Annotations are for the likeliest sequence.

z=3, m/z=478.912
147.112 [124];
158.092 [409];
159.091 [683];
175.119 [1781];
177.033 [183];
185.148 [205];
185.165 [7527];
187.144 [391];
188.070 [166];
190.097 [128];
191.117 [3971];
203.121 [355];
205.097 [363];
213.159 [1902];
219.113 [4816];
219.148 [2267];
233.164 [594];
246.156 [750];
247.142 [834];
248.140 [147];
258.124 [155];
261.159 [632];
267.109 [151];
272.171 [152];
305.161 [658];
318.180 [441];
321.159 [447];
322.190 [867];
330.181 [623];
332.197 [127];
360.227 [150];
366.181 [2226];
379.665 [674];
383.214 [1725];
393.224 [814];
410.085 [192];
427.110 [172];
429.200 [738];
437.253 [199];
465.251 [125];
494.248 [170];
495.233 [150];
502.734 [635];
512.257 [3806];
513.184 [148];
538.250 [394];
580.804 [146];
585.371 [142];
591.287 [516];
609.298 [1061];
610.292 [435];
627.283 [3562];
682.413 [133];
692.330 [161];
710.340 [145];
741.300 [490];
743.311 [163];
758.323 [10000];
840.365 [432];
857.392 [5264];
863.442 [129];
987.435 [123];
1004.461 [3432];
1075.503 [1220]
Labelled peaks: 175.119: y1 +R, 246.156: y2 +A, 383.214: y3 +H, 512.257: y4 +E, 627.283: y5 +D, 758.323: y6 +M, 379.665: y6(2+), 857.392: y7 +V, 429.200: y7(2+), 1004.461: y8 +F, 502.734: y8(2+), 1075.503: y9 +A, 538.250: y9(2+), 213.159: b2 +VI, 360.227: b3 +F, 158.092: y1-NH3, 494.248: y4-H2O, 495.233: y4-NH3, 741.300: y6-NH3, 840.365: y7-NH3, 987.435: y8-NH3, 185.165: a2, 191.117: FA-CO internal, 219.113: FA internal, 219.148: FV-CO internal, 233.164: IF-CO internal, 247.142: FV internal, 261.159: IF internal, 267.109: EH internal, 318.180: AFV internal, 332.197: IFA internal, 366.181: FAF internal, 465.251: FAFV internal
Ranking:
  VIFAFVMDEHAR | 0.99
Formula: C66H99N17O17S
Calculated mass: 1433.7126 Da
Share of listed intensity explained: 86%
Backbone bonds with an ion: 10 of 11
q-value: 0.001
Measured neutral mass: 1433.714 Da
Peptide ends: one end was not made by the enzyme

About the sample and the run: In terms of species, the sample is from Rattus norvegicus. Sample conditions: material: beta cell line (insulinoma cells); extract: anti-FLAG co-immunoprecipitate, on-bead tryptic digest. Digestion was done with trypsin. Mass spectrometer Q Exactive, fragmentation HCD.